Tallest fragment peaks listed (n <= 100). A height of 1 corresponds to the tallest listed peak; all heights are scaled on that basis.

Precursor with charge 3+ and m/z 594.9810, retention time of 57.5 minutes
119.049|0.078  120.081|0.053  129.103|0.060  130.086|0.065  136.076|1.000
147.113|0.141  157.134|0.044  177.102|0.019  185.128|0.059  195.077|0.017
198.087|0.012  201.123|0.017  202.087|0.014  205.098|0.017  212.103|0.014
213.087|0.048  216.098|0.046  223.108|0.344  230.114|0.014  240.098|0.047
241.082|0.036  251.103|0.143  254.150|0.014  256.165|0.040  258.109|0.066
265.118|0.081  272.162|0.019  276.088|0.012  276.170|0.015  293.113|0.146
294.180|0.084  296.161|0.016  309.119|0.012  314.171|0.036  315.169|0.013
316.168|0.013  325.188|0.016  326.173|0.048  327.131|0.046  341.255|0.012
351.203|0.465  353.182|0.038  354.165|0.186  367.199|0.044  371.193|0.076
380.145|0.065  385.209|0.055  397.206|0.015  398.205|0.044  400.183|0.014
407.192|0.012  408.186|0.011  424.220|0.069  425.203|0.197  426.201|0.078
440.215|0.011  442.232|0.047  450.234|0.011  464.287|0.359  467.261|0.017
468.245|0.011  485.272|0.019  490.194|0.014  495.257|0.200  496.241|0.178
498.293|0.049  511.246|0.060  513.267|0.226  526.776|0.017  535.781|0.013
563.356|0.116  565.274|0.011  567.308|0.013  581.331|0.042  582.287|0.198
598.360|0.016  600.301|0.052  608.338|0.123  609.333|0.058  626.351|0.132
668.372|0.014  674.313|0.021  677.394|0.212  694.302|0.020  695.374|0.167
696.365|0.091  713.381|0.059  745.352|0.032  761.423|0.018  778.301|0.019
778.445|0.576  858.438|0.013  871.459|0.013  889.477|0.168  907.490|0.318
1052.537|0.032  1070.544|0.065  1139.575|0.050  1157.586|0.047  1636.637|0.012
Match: QELAAISYETNVLGFK - 0.99
Modifications: none | Calculated mass: 1781.9200 Da | Bonds covered: 14 of 15 | Source protein: Tubby-related protein 3 (TULP3, O75386) | Taxon: Homo sapiens | Neutral mass: 1781.921 Da | Stretches of unproven order: Q1-E2
Fragment ions:
136.076: Imm-Y
778.445: y7
351.203: y3
464.287: y4
223.108: int(SY-CO)
907.490: y8
513.267: b5
677.394: y6
495.257: b5-H2O
425.203: b4-NH3
354.165: b3-NH3
496.241: b5-NH3
889.477: y8-H2O
695.374: b7-H2O
293.113: int(YE)
251.103: int(SY)
147.113: y1
626.351: b6
608.338: b6-H2O
563.356: y5
294.180: y2
265.118: int(YE-CO)
371.193: b3
424.220: b4-H2O
258.109: b2
380.145: int(SYE)
130.086: y1-NH3
1070.544: y9
129.103: y1-H2O
185.128: int(LA)
713.381: b7
385.209: int(ELAA)
120.081: Imm-F
1139.575: y10-H2O
240.098: b2-H2O
442.232: b4
1157.586: y10
216.098: int(TN)
157.134: int(LA-CO)
256.165: int(LAA)
353.182: b3-H2O
241.082: b2-NH3
314.171: int(ELA)
1052.537: y9-H2O
485.272: a5
272.162: int(AIS)
177.102: int(GF-CO)
761.423: y7-NH3
205.098: int(GF)
526.776: y9-H2O^2
201.123: int(IS)
296.161: int(ELA-H2O)
598.360: a6
276.170: y2-H2O
230.114: a2
254.150: int(AIS-H2O)
315.169: int(TNV)
535.781: y9^2
858.438: b8-H2O
198.087: int(TN-H2O)

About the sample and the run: The specimen is from Homo sapiens. Proteolysis was carried out with trypsin. Fragmentation = HCD.